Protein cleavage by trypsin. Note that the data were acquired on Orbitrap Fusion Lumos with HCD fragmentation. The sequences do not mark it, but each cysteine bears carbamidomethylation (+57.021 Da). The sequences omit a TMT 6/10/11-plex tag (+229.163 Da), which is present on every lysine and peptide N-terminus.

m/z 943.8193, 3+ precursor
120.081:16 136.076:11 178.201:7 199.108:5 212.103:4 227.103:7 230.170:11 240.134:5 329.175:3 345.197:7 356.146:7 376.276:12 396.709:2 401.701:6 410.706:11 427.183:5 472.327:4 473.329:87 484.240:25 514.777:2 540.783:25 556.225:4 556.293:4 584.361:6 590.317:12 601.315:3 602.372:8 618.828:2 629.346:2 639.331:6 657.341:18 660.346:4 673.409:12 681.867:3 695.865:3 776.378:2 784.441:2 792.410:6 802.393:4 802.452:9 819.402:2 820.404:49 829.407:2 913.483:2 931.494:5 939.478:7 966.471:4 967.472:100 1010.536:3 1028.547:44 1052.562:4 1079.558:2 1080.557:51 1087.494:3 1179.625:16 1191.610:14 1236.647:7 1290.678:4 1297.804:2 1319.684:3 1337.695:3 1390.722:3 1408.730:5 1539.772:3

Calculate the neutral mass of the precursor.
Applying (m/z − 1.00728) × 3 yields 2828.436 Da.

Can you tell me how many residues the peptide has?
The peptide has 21 residues.

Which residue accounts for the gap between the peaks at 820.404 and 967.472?
It works out to 147.068, which fits phenylalanine (F) (residue mass 147.068).

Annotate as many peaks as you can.
imm(F) 120.081, imm(Y) 136.076, int. PE-CO 199.108, int. PN 212.103, int. PE 227.103, tag ion 230.170, b1 345.197, int. PEE 356.146, y1 376.276, int. PEEA 427.183, y2 473.329, y7^2+ 514.777, int. PEEAE 556.225, b3 556.293, y3-H2O 584.361, y3 602.372, a4 629.346, b4-H2O 639.331, b4 657.341, y4 673.409, y5-H2O 784.441, a5 792.410, b5-H2O 802.393, y5 802.452, b5 820.404, y6-H2O 913.483, y6 931.494, a6 939.478, b6 967.472, y7-H2O 1010.536, y7 1028.547, a7 1052.562, b7 1080.557, b8 1179.625, y8 1191.610, b9 1236.647, y9 1290.678, b10-H2O 1319.684, b10 1337.695, b11-H2O 1390.722, b11 1408.730, b12 1539.772

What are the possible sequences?
DPNTYFIVGTAMVYPEEAEPK (almost certain, 99%)

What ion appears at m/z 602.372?
The ion y3 accounts for m/z 602.372: the last 3 residues (EPK), charge 1+.

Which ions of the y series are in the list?
y1, y2, y3, y4, y5, y6, y7, y8 and y9.

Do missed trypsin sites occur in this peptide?
Missed cleavages: none.